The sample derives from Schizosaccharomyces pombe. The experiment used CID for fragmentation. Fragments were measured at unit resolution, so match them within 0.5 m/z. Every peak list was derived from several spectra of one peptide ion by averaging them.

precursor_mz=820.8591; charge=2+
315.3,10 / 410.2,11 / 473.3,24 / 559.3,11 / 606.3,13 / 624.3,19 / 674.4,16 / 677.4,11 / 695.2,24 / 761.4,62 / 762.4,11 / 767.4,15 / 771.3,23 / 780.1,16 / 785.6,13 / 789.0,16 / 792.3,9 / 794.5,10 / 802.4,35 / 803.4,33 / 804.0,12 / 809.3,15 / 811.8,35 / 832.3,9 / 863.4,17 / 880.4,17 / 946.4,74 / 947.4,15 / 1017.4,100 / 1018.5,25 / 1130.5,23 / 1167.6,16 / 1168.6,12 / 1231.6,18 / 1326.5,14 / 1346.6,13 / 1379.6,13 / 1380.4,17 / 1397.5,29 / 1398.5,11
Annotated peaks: y3 at 315.3, y5 at 559.3, y6 at 674.4, y7 at 761.4, y8 at 832.3, y9 at 946.4, y10 at 1017.4, y11 at 1130.5, y12 at 1231.6, y13 at 1346.6, b3 at 410.2, b5 at 624.3, b6 at 695.2, b7 at 809.3, b8 at 880.4, b12 at 1326.5, b13 at 1397.5, b5-H2O at 606.3, b6-H2O at 677.4, b7-NH3 at 792.3, b8-NH3 at 863.4, b13-H2O at 1379.6, prec-H2O++ at 811.8, y7 M+1 at 762.4, y9 M+1 at 947.4, y10 M+1 at 1018.5, b13 M+1 at 1398.5
Likeliest peptide: M[+15.9949]FDTLANASDDEAPK - 0.99
Mods: oxidation on M1; Chemical formula: C68H105N17O28S; Monoisotopic mass: 1639.7036 Da; Protein: Endoplasmic reticulum transmembrane helix translocase (cta4, O14072); Protein's organism: Schizosaccharomyces pombe; Stretches of unproven order: M1-F2, D11-E12, P14-K15